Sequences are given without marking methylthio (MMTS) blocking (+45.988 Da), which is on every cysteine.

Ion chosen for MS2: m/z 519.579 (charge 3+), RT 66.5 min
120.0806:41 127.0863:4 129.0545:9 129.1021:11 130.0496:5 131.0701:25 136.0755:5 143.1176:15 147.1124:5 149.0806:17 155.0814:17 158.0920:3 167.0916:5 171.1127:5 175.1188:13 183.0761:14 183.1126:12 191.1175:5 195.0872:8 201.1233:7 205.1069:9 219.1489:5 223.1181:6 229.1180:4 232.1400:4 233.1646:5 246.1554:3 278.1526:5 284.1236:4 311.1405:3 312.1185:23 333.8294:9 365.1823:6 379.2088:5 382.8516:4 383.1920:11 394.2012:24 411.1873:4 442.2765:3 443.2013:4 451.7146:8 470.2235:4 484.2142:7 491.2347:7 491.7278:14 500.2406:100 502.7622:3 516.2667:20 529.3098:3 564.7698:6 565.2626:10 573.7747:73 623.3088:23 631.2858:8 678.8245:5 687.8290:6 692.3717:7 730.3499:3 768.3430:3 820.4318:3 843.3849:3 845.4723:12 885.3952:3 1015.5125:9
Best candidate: [-17.0265]-QAEVFPDRDHFGR (99%)
Chemical formula: C69H97N21O21 | Measured neutral mass: 1555.715 Da
Fragment annotation: immonium F (120.0806), a2 (155.0814), y1-NH3 (158.0920), y1 (175.1188), b2 (183.0761), int. EV-CO (201.1233), int. EV (229.1180), y2 (232.1400), a3 (284.1236), b3 (312.1185), y3 (379.2088), a4 (383.1920), y6 2+ (394.2012), b4 (411.1873), y7-NH3 2+ (443.2013), y7 2+ (451.7146), int. PDRD (484.2142), y8-H2O 2+ (491.2347), y8-NH3 2+ (491.7278), y8 2+ (500.2406), y4 (516.2667), y9-H2O 2+ (564.7698), y9-NH3 2+ (565.2626), y9 2+ (573.7747), y10 2+ (623.3088), y11-H2O 2+ (678.8245), y11 2+ (687.8290), int. PDRDHF (768.3430), y7-NH3 (885.3952)

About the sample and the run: This one is from Marchantia polymorpha. Proteins were cut into peptides with trypsin. Fragment spectra were generated by HCD and measured on Orbitrap Exploris 480.